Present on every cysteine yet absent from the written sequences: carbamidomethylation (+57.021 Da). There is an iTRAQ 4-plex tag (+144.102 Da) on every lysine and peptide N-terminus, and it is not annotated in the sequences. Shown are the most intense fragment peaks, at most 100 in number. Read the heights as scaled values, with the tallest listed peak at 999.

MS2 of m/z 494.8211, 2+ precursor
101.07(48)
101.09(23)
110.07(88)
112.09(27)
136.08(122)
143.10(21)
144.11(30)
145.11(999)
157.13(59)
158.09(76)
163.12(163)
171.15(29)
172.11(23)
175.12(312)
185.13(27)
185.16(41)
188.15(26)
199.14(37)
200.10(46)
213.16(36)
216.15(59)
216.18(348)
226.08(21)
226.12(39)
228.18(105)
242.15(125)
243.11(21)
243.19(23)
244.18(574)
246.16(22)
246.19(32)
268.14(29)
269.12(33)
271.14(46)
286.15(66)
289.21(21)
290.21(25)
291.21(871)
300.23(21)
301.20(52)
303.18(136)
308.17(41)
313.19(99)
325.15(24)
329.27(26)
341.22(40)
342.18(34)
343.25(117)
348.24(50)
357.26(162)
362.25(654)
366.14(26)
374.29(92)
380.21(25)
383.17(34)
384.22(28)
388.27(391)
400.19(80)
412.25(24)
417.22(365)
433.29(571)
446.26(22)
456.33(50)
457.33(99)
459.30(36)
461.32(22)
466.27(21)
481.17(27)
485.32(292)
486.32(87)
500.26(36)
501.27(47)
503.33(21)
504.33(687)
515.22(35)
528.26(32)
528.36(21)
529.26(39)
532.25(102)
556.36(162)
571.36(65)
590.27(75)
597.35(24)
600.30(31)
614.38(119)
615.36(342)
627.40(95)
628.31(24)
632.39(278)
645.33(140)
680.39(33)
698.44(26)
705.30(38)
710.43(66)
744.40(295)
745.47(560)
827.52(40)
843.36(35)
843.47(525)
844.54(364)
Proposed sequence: VLQAAAK
Confidence: 99%
Monoisotopic mass: 987.6321 Da
Matched intensity: 57%
Bond coverage: 6 of 6
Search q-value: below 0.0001
Measured neutral mass: 987.628 Da
Fragment matches: 291.21 = y1 | 362.25 = y2 | 433.29 = y3 | 504.33 = y4 | 632.39 = y5 | 745.47 = y6 | 244.18 = b1 | 357.26 = b2 | 485.32 = b3 | 556.36 = b4 | 627.40 = b5 | 698.44 = b6 | 615.36 = y5-NH3 | 216.18 = a1 | 329.27 = a2 | 457.33 = a3 | 528.36 = a4 | 486.32 = precursor-NH3++ | 172.11 = internal QA-CO | 200.10 = internal QA | 242.15 = internal LQ | 271.14 = internal QAA | 313.19 = internal LQA | 342.18 = internal QAAA | 384.22 = internal LQAA | 101.07 = immonium Q | 145.11 = intact tag

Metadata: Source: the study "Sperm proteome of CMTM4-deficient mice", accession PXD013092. The biological material was derived from Mus musculus. The sample: material: sperm; itraq mix: Cmtm4 knockout and wild type. Digestion of the proteins employed trypsin. The data come from Q Exactive.